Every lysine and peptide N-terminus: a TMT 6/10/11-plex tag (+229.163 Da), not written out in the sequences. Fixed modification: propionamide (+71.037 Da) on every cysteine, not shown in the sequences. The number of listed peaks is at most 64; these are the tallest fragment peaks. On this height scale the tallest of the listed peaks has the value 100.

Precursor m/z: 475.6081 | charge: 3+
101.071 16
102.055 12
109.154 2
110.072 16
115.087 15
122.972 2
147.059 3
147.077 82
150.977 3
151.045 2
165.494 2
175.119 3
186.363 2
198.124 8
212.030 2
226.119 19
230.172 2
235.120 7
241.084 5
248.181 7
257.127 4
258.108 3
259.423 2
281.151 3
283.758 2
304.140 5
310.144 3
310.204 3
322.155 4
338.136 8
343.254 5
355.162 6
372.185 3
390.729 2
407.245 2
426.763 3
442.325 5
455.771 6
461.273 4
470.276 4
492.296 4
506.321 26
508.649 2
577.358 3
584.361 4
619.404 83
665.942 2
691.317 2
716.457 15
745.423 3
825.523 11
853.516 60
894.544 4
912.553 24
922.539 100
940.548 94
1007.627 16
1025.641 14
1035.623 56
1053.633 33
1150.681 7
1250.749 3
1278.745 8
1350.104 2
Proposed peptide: IYLPHSLPQQ [99%]
Chemical formula: C64[13C]4H106N15[15N]O17
Monoisotopic mass: 1423.8026 Da
Cleavages seen: 9 of 9
Order not shown by the fragments: none
Peak identities: 147.077: y1; 372.185: y3; 343.254: b1; 506.321: b2; 619.404: b3; 716.457: b4; 853.516: b5; 940.548: b6; 1053.633: b7; 1150.681: b8; 1278.745: b9; 257.127: y2-H2O; 258.108: y2-NH3; 355.162: y3-NH3; 922.539: b6-H2O; 1035.623: b7-H2O; 825.523: a5; 912.553: a6; 1025.641: a7; 1250.749: a9; 198.124: internal PQ-CO; 226.119: internal PQ; 235.120: internal PH; 304.140: internal PHS-H2O; 322.155: internal PHS; 101.071: immonium Q; 110.072: immonium H; 230.172: cleaved tag

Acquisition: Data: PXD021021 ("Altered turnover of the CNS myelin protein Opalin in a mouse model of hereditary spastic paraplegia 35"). The sample originates from Mus musculus. The sample: material: brain myelin; mixed conditions: wild type and FA2H knockout at 6, 13 and 17 months. Protease used: trypsin. For these measurements the instrument was LTQ Orbitrap Velos. Fragment m/z values are singly charged equivalents where a charge could be assigned, and as recorded otherwise.